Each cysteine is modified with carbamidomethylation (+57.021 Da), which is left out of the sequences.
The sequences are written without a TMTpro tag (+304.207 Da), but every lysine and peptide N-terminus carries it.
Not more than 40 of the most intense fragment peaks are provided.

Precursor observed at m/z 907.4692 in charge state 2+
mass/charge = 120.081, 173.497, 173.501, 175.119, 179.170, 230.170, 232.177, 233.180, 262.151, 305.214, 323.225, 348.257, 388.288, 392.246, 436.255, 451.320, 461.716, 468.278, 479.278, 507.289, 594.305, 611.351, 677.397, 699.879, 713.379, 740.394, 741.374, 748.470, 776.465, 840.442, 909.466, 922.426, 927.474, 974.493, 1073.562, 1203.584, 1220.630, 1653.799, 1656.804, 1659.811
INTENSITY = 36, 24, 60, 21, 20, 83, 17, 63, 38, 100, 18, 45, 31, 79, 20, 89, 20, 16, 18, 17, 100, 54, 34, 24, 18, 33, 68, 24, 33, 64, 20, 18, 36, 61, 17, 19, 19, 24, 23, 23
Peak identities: 451.320 y1; 611.351 y2; 740.394 y3; 974.493 y5; 1073.562 y6; 1220.630 y7; 392.246 b1; 479.278 b2; 594.305 b3; 741.374 b4; 840.442 b5; 927.474 b6; 1203.584 b8; 909.466 b6-H2O; 713.379 a4; 120.081 immonium F; 305.214 tag ion
Top hit: SSDFVSFECK (99%)
Mods: only the fixed ones; Formula: C68[13C]14H126N14[15N]4O25S; Calculated monoisotopic mass: 1812.9213 Da; Error: +1.4 ppm; Explained intensity: 54%; Bonds covered: 9 of 9; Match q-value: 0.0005; From protein: Interleukin-33 (Il33, Q66H70); Position in protein: 221-230; Taxon: Rattus norvegicus; Order not fixed by the main ion series: none

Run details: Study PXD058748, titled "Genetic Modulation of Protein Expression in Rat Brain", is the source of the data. organism=Rattus norvegicus. Conditions of this sample: material: whole brain. Proteins were proteolysed with trypsin. Spectra from Orbitrap Fusion, fragmentation method HCD.